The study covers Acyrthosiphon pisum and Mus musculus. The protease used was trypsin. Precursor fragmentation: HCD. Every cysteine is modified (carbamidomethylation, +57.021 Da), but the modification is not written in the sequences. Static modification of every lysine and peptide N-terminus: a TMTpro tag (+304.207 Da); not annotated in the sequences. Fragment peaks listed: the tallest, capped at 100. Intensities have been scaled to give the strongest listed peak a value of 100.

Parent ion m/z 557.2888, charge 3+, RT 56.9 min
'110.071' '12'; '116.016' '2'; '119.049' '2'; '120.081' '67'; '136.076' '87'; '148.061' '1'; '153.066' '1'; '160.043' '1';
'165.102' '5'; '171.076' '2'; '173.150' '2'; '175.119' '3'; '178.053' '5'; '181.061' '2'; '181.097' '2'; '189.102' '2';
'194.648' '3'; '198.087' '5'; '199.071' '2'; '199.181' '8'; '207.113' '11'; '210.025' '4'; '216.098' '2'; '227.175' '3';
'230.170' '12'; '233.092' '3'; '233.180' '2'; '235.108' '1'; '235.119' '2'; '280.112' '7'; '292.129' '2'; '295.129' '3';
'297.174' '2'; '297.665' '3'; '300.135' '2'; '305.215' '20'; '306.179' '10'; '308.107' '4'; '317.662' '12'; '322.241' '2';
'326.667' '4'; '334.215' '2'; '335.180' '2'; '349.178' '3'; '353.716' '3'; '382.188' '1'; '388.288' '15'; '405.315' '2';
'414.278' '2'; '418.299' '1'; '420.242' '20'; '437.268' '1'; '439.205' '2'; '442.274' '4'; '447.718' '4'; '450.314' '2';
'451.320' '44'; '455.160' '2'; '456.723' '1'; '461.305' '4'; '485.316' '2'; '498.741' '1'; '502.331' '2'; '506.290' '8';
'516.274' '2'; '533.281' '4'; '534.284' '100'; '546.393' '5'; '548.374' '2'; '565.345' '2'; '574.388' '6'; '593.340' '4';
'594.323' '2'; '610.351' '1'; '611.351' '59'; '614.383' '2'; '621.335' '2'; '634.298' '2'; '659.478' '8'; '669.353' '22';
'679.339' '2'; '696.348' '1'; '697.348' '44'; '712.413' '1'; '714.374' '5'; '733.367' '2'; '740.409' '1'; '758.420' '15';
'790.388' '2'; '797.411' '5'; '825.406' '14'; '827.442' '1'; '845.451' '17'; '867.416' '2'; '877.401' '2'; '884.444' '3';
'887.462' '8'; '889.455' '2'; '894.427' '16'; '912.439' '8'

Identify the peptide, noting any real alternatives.
DNYQSFCK
Reliability: 0.99
Also possible: n/a

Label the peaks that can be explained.
451.32 [y1], 611.35 [y2], 306.18 [y2++], 758.42 [y3], 845.45 [y4], 420.24 [b1], 534.28 [b2], 697.35 [b3], 825.41 [b4], 912.44 [b5], 593.34 [y2-H2O], 594.32 [y2-NH3], 297.67 [y2-NH3++], 740.41 [y3-H2O], 827.44 [y4-H2O], 516.27 [b2-H2O], 679.34 [b3-H2O], 894.43 [b5-H2O], 506.29 [a2], 669.35 [a3], 797.41 [a4], 884.44 [a5], 198.09 [int(QS-H2O)], 207.11 [int(SF-CO)], 216.10 [int(QS)], 235.11 [int(SF)], 280.11 [int(FC-CO)], 292.13 [int(YQ)], 308.11 [int(FC)], 120.08 [immonium F], 136.08 [immonium Y], 305.22 [cleaved tag]

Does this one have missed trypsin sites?
Zero.

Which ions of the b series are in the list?
b1, b2, b3, b4 and b5.